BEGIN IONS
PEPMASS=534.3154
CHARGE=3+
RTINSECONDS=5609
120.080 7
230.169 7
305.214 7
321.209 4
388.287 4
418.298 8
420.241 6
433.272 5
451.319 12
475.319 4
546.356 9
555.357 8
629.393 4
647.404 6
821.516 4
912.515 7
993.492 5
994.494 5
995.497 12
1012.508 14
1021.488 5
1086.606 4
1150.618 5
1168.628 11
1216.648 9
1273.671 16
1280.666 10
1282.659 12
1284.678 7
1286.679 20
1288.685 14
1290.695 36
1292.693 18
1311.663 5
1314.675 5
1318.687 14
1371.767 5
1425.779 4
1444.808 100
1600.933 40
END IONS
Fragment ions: -
Proposed peptide: unknown
Observed mass: 1599.924 Da

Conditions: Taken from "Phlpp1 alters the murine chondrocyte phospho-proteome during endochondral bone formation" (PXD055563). Sample from Mus musculus. Recorded for this sample: material: chondrocytes; extract: total protein (unenriched); fraction: 03. Proteolytic enzyme: trypsin. Tandem mass spectra were obtained on Orbitrap Fusion Lumos.